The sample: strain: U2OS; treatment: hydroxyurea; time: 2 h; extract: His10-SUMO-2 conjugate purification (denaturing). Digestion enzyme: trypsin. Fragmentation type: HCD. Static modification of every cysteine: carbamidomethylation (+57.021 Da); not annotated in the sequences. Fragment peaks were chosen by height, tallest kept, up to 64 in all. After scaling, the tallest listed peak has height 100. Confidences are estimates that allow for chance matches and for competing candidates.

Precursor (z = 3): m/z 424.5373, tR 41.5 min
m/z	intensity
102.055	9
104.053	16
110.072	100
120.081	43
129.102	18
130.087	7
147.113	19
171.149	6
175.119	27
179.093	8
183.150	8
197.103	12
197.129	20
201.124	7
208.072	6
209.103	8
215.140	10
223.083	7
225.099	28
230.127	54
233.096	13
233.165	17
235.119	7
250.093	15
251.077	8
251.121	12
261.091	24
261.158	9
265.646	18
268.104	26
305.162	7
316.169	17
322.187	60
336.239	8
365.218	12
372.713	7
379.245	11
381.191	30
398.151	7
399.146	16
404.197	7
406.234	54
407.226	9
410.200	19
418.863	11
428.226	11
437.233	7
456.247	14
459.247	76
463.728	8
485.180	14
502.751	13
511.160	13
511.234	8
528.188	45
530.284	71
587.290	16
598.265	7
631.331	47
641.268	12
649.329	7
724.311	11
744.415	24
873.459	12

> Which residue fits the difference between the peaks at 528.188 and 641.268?
The gap amounts to 113.080; the matching residue is leucine or isoleucine (L/I) at residue mass 113.084.

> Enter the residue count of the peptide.
Peptide length = 10 residues.

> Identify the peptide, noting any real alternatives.
(carb)-SHMELTAHFR [firm]

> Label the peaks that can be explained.
m/z 175.119: y1 +R
m/z 322.187: y2 +F
m/z 459.247: y3 +H
m/z 230.127: y3^2
m/z 530.284: y4 +A
m/z 265.646: y4^2
m/z 631.331: y5 +T
m/z 316.169: y5^2
m/z 744.415: y6 +L
m/z 372.713: y6^2
m/z 873.459: y7 +E
m/z 437.233: y7^2
m/z 502.751: y8^2 +M
m/z 381.191: y9^3 +H
m/z 268.104: b2 +(carb)-SH
m/z 399.146: b3 +M
m/z 528.188: b4 +E
m/z 641.268: b5 +L
m/z 305.162: y2-NH3
m/z 428.226: y7-H2O^2
m/z 250.093: b2-H2O
m/z 724.311: b6-H2O
m/z 418.863: precursor-NH3^3
m/z 197.129: int LT-H2O
m/z 209.103: int AH
m/z 215.140: int LT
m/z 233.096: int ME-CO
m/z 261.091: int ME
m/z 398.151: int HME
m/z 511.234: int HMEL
m/z 102.055: imm(E)
m/z 104.053: imm(M)
m/z 110.072: imm(H)
m/z 120.081: imm(F)